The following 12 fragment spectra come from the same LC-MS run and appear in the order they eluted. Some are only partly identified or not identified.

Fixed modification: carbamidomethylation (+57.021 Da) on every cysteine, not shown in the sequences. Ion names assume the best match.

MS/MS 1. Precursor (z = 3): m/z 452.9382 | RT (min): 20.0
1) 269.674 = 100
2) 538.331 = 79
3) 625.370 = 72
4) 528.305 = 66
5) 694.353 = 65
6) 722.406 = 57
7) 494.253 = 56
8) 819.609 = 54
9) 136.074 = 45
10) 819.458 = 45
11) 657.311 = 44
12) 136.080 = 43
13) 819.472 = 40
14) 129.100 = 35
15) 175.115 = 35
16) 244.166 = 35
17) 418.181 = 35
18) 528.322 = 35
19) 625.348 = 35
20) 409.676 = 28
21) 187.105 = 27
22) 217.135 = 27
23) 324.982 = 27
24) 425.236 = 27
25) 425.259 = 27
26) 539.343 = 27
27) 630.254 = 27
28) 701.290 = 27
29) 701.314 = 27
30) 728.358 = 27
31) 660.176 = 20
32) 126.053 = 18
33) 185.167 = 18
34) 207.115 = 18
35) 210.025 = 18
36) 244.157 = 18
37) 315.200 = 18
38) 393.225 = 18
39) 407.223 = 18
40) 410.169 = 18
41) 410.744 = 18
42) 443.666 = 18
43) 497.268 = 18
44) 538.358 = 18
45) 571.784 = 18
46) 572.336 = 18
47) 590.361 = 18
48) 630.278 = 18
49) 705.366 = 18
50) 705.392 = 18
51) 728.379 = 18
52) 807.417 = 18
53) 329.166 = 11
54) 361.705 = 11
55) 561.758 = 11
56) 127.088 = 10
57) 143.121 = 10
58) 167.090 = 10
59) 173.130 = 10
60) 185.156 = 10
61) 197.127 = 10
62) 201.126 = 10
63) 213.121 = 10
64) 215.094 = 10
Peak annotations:
ion	m/z
y5	528.322
y6 +P	625.370
y7 +P	722.406
y7^2	361.705
y8 +P	819.472
b4	425.259
b4^2	213.121
b5 +L	538.331
b5^2	269.674
y1-18	129.100
y7-17	705.392
b5 M+1	539.343
Suggested sequence: KAQPLPPPPVANK
P(correct): 70%
Other contenders: other, 30%
Observed mass: 1355.793 Da

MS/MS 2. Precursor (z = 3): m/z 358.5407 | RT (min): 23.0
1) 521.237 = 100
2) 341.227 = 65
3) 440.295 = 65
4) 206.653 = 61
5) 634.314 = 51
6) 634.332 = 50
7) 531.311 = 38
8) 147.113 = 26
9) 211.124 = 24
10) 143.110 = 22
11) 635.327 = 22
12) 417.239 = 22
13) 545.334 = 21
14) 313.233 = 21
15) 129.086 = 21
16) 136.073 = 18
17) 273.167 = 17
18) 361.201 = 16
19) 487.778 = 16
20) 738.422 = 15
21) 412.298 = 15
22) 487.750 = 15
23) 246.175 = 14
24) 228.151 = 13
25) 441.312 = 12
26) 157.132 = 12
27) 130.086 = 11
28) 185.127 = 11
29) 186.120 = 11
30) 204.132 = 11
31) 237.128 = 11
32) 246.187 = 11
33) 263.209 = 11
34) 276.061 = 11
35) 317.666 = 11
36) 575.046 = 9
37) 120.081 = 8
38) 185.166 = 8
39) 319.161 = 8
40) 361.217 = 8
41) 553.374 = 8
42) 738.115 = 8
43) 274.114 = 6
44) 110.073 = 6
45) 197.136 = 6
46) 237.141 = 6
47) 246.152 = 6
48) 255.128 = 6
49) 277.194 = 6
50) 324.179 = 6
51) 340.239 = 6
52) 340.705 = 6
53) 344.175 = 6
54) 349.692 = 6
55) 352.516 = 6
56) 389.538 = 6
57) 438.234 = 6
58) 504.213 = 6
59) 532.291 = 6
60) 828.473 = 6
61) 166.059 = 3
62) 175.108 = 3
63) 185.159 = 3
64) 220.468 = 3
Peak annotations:
ion	m/z
y1 +K	147.113
y2 +V	246.187
y3 +D	361.201
y4 +C	521.237
y5 +L	634.314
y5^2	317.666
y8^2 +KIV	487.778
b3 +[+42.0106]-GKI	341.227
b4 +V	440.295
b5 +L	553.374
b5^2	277.194
y1-17	130.086
y3-17	344.175
y4-17	504.213
y7-18	828.473
b3-17	324.179
a3	313.233
a4	412.298
CD internal	276.061
y5 M+1	635.327
Suggested sequence: [+42.0106]-GKIVLCDVK
P(correct): 85%
Other contenders: other, 15%
Formula: C47H84N12O14S
Monoisotopic mass: 1072.5951 Da
Precursor mass error: +4.8 ppm
Backbone bonds with an ion: 7 of 8
Organism: Vitis vinifera
Observed mass: 1072.600 Da

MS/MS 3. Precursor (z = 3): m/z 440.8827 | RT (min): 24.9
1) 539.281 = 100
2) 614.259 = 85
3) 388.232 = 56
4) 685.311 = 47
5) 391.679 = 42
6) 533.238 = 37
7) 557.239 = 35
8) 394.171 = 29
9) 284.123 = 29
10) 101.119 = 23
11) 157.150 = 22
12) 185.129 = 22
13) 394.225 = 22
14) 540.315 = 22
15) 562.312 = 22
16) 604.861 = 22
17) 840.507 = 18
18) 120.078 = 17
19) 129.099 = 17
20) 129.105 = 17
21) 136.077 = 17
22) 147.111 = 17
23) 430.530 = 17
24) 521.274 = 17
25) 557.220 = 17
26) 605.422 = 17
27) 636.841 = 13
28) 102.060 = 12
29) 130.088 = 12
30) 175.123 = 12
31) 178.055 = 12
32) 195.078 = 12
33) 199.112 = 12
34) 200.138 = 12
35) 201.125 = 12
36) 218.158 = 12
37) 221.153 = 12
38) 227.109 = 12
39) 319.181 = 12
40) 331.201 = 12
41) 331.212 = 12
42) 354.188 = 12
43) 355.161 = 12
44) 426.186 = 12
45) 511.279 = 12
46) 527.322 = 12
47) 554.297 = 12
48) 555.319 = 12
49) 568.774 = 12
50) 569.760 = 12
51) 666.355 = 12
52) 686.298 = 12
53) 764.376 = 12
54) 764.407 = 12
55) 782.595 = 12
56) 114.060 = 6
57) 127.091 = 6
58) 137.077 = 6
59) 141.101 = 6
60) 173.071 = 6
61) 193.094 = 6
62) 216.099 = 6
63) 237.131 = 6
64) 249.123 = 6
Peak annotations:
ion	m/z
y1 +K	147.111
y3 +SC	394.171
y4 +Y	557.239
y5 +G	614.259
y6 +A	685.311
y7^2 +P	391.679
y10^2 +PEG	533.238
b2 +LA	185.129
b6	539.281
b9 +PAG	764.407
y1-18	129.105
y1-17	130.088
b6-18	521.274
PEG internal	284.123
APEG internal	355.161
Y immonium	136.077
Suggested sequence: LAAPEGPAGYSCK
P(correct): 99%
Other contenders: nothing close
Formula: C57H89N15O19S
Monoisotopic mass: 1319.6180 Da
Precursor mass error: +6.3 ppm
Backbone bonds with an ion: 8 of 12
Observed mass: 1319.626 Da
Peptide ends: one end was not made by the enzyme

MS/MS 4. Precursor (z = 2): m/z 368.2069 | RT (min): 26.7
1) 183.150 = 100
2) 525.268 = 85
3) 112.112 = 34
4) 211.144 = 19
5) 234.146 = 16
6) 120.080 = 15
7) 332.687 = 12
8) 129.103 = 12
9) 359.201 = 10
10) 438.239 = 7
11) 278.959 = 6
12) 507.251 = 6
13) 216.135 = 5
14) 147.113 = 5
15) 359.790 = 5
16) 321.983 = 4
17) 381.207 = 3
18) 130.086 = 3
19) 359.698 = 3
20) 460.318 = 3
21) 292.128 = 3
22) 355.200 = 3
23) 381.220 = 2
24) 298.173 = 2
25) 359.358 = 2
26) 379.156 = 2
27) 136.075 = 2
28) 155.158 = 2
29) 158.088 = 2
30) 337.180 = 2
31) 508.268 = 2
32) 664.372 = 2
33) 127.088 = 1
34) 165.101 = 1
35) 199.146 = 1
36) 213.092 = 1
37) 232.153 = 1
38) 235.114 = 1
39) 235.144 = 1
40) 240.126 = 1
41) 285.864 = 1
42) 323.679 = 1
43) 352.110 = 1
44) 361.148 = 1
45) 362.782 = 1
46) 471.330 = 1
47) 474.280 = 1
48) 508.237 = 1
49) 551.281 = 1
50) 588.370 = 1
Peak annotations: no assignments
Suggested sequence: none found
Observed mass: 734.399 Da

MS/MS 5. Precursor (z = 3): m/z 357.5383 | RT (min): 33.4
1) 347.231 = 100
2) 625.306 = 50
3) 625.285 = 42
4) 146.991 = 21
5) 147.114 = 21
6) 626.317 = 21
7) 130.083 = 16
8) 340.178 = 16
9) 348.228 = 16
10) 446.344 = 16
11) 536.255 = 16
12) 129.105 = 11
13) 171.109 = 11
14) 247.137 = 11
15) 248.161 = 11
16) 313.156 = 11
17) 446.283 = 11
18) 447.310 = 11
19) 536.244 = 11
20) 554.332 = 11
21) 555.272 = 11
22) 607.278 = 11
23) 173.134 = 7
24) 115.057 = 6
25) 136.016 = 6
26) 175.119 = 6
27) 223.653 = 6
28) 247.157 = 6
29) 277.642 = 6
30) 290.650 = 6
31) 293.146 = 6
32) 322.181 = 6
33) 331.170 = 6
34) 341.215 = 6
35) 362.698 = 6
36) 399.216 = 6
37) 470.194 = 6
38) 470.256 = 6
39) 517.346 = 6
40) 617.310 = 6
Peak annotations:
ion	m/z
y1 +K	147.114
y2 +T	248.161
y3 +V	347.231
y4 +V	446.283
y4^2	223.653
y5 +A	517.346
b4^2	277.642
b5 +A	625.306
b5^2	313.156
b6^2 +V	362.698
y1-18	129.105
y1-17	130.083
b4-18	536.255
b5-18	607.278
y3 M+1	348.228
b5 M+1	626.317
Suggested sequence: [+42.0106]-LHFNAVVTK
P(correct): 90%
Other contenders: nothing close
Formula: C50H79N13O13
Monoisotopic mass: 1069.5920 Da
Precursor mass error: +1.0 ppm
Backbone bonds with an ion: 5 of 8
Observed mass: 1069.593 Da

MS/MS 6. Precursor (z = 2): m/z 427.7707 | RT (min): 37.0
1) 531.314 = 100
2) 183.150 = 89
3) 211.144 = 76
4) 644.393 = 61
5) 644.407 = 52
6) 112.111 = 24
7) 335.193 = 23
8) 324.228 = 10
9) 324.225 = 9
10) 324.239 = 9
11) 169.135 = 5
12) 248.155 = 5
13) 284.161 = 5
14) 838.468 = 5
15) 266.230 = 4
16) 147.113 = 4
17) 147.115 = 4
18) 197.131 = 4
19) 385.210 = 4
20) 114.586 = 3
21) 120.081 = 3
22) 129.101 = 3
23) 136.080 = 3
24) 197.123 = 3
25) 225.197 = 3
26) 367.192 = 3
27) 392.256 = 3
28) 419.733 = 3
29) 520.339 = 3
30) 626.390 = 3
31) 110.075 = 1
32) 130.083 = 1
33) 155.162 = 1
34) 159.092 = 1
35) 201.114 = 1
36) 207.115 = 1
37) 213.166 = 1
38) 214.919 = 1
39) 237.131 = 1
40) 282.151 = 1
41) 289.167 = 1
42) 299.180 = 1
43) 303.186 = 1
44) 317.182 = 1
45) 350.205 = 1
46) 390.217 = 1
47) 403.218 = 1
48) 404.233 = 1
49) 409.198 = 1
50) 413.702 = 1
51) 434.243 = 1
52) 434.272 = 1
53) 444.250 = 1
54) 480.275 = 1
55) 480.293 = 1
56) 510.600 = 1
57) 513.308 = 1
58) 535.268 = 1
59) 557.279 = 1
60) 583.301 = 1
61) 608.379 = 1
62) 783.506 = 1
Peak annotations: no assignments
Suggested sequence: not identified
Observed mass: 853.527 Da

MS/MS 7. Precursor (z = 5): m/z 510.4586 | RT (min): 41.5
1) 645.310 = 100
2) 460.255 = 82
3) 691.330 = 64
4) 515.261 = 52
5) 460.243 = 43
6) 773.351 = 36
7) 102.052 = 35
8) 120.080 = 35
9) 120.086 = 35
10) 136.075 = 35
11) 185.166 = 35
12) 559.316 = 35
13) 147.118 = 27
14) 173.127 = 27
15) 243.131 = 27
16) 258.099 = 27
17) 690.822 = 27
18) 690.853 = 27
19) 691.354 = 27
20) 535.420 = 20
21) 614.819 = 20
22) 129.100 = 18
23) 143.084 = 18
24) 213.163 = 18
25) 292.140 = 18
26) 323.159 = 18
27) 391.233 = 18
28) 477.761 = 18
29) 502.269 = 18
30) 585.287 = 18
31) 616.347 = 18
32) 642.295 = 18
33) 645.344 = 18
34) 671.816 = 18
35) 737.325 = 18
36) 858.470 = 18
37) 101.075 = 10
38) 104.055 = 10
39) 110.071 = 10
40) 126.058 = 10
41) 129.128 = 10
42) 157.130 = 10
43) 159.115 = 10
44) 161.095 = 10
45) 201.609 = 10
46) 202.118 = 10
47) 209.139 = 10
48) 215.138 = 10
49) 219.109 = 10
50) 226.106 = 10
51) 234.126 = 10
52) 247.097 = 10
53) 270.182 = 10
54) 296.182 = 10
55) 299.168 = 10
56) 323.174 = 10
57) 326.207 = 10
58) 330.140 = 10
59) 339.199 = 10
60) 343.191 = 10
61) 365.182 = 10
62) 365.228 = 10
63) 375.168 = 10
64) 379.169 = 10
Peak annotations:
ion	m/z
y1 +K	147.118
y3 +SM	365.182
y8^2	515.261
b3 +YKV	391.233
b5 +PQ	616.347
b6^2 +L	365.228
b7 +E	858.470
b16^3	645.310
y1-18	129.100
y5-18^2	299.168
y10-98^2	585.287
y11-98^2	642.295
y12-98^2	690.853
b8-17^2	477.761
PQL internal	339.199
E immonium	102.052
M immonium	104.055
H immonium	110.071
Y immonium	136.075
y12-98^2 M+1	691.354
Suggested sequence: YKVPQLEIVPNS[+79.9663]AEERLHSMK
P(correct): 85%
Other contenders: YKVPQLEIVPNSAEERLHS[+79.9663]MK, 10%
The peaks do not settle the modification site.
Formula: C109H179N30O36PS
Monoisotopic mass: 2547.2557 Da
Precursor mass error: +0.4 ppm
Backbone bonds with an ion: 8 of 20
Organism: Bos taurus
Observed mass: 2547.257 Da

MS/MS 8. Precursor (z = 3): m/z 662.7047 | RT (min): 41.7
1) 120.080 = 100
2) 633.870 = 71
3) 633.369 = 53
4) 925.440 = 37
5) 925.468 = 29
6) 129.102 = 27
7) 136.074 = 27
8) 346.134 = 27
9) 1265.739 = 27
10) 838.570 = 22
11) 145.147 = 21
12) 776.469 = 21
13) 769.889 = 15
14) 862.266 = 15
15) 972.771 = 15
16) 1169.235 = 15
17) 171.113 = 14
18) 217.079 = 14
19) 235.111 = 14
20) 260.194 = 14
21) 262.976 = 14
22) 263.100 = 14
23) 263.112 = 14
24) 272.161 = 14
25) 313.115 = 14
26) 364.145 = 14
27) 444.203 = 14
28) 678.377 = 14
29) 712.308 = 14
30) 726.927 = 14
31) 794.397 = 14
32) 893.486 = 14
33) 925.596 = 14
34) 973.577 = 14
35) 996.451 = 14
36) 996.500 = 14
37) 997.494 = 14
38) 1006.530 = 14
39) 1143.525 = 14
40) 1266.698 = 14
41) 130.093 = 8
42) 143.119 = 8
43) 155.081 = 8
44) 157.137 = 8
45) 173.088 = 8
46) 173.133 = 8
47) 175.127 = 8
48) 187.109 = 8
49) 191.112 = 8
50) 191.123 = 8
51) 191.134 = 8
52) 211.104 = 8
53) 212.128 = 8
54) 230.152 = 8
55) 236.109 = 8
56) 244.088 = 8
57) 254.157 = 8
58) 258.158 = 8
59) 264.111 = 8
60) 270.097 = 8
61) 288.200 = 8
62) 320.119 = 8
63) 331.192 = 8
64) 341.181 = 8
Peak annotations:
ion	m/z
y2 +IK	260.194
y11	1265.739
y11^2	633.369
b2 +FD	263.100
b3 +T	364.145
y1-18	129.102
b3-18	346.134
TAV internal	272.161
F immonium	120.080
y11^2 M+1	633.870
Suggested sequence: FDTAVSVPPVKEDQVLIK as its M+1 isotope
P(correct): 55%
Other contenders: other, 45%
Observed mass: 1985.092 Da (M+1 peak)

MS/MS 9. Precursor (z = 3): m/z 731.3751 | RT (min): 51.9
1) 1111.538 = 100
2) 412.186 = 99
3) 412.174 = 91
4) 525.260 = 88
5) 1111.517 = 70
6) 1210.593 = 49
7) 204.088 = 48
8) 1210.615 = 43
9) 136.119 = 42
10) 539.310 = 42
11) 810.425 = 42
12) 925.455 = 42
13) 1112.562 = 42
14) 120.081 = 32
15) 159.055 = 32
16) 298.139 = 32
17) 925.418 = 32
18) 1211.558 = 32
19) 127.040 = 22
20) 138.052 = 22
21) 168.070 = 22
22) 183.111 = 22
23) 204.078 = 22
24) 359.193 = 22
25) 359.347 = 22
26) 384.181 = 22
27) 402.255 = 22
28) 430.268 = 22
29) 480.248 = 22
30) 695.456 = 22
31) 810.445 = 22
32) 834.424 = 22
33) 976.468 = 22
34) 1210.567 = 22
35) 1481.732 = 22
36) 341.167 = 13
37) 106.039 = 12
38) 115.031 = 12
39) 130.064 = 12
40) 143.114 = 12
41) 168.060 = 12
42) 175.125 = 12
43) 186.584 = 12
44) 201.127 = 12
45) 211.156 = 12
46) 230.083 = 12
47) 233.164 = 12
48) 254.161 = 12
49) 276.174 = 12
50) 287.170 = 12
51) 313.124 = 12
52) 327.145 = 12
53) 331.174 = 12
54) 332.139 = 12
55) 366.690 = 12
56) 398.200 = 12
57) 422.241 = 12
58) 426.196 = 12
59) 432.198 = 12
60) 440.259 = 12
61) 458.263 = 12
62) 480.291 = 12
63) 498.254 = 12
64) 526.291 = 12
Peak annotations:
ion	m/z
y1 +R	175.125
y3 +QV	402.255
y4 +H	539.310
y7 +DGV	810.425
y8 +D	925.455
y9 +W	1111.538
y10 +V	1210.593
y13 +ASL	1481.732
y15^2 +VS	834.424
b2 +[+26.0157]-VG	183.111
b3 +D	298.139
b4 +N	412.186
b5 +I	525.260
SASL internal	359.193
Suggested sequence: [+26.0157]-VGDNIVSASLVWDDGVHQVR
P(correct): 90%
Other contenders: nothing close
Monoisotopic mass: 2191.1022 Da
Precursor mass error: +0.6 ppm
Backbone bonds with an ion: 12 of 19
Observed mass: 2191.103 Da

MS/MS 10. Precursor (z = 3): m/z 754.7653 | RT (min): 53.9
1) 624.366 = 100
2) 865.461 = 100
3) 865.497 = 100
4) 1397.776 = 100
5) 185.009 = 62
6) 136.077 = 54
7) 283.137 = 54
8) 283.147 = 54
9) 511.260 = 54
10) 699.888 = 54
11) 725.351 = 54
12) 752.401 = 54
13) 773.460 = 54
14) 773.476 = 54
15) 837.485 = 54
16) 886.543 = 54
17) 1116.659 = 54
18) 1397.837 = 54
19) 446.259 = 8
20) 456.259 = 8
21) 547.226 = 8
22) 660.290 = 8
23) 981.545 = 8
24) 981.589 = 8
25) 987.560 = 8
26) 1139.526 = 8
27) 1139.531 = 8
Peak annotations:
ion	m/z
y4	446.259
y7 +LIT	773.476
y8 +L	886.543
y13	1397.776
b4	511.260
b5 +I	624.366
b6 +Q	752.401
b7 +L	865.497
a7	837.485
PGQ internal	283.137
Suggested sequence: [+26.0157]-DRVNIQLPGQQTLLITEVAK
P(correct): 35%
Other contenders: other, 65%
Observed mass: 2261.274 Da

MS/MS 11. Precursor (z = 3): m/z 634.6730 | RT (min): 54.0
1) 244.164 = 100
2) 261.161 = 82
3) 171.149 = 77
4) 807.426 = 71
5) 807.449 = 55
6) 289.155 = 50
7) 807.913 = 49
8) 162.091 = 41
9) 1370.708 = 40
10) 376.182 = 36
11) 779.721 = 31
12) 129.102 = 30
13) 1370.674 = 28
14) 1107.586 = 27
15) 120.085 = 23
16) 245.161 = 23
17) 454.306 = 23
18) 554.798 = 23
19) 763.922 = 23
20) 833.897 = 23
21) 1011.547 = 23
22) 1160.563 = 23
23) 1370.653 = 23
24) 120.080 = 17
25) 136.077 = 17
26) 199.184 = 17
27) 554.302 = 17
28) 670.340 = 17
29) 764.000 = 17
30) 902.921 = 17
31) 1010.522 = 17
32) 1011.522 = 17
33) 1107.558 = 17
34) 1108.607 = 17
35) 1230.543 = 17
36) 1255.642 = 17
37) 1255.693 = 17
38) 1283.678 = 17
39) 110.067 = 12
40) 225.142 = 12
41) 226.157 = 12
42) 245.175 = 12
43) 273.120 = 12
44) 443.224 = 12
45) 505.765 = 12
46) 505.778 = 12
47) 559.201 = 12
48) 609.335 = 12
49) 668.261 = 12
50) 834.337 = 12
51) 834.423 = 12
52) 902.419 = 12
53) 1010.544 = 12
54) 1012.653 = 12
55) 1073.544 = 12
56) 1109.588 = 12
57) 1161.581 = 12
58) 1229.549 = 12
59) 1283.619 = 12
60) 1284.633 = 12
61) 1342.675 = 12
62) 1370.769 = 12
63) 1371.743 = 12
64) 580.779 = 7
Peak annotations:
ion	m/z
y2 +PK	244.164
y4 +PI	454.306
y13^2	763.922
y14^2 +S	807.426
b2 +[+26.0157]-VY	289.155
b3 +S	376.182
y1-18	129.102
y2-18	226.157
b5-18	554.302
b11-18	1283.619
b11-17	1284.633
a2	261.161
F immonium	120.080
Y immonium	136.077
Suggested sequence: [+26.0157]-VYSPVESIRDEFPIPK
P(correct): 30%
Other contenders: other, 70%
Observed mass: 1900.997 Da

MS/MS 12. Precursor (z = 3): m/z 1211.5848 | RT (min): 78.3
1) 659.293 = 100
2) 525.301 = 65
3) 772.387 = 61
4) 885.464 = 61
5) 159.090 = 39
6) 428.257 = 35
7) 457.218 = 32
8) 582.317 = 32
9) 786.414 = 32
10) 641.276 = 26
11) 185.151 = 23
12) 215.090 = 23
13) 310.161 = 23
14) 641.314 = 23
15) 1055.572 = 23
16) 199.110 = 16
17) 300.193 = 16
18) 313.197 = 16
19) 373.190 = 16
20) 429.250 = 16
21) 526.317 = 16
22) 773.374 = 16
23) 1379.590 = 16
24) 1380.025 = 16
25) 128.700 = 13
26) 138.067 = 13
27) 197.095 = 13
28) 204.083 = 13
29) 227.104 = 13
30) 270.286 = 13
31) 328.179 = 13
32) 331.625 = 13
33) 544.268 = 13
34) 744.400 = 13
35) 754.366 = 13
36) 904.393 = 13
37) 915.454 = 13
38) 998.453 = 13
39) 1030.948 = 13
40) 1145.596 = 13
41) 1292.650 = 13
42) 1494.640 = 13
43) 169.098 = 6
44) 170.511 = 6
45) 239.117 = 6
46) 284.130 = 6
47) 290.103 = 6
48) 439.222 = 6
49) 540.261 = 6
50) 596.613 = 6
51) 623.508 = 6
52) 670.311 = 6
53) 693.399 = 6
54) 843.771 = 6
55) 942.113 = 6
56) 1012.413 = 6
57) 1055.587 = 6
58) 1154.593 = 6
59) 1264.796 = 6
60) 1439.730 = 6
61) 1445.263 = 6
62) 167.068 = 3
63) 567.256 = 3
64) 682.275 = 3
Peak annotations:
ion	m/z
y4	428.257
y5 +P	525.301
y6 +G	582.317
y8 +GF	786.414
y9 +E	915.454
y13	1379.590
y14 +D	1494.640
y17^2 +PES	904.393
b3 +[+26.0157]-TSI	328.179
b4 +E	457.218
b5 +S	544.268
b6 +D	659.293
b7 +I	772.387
b8 +I	885.464
b10 +IG	1055.572
b11 +V	1154.593
y3-18	313.197
b2-18	197.095
b4-18	439.222
b6-18	641.276
b7-18	754.366
a3	300.193
PE-28 internal	199.110
PE internal	227.104
SDS internal	290.103
W immonium	159.090
Suggested sequence: [+26.0157]-TSIESDIIIGVLDSGIWPESDSFDDEGFGPPPSK
P(correct): 40%
Other contenders: other, 60%
Observed mass: 3631.733 Da

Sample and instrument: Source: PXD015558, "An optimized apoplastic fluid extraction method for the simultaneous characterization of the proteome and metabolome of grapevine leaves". In terms of species, the sample is from Vitis vinifera. Sample conditions: material: leaf apoplastic fluid; extract: apoplastic proteins, methanol/ammonium acetate precipitated, in-gel trypsin digest. The proteins were cleaved with trypsin. Mass spectrometer: TripleTOF 6600.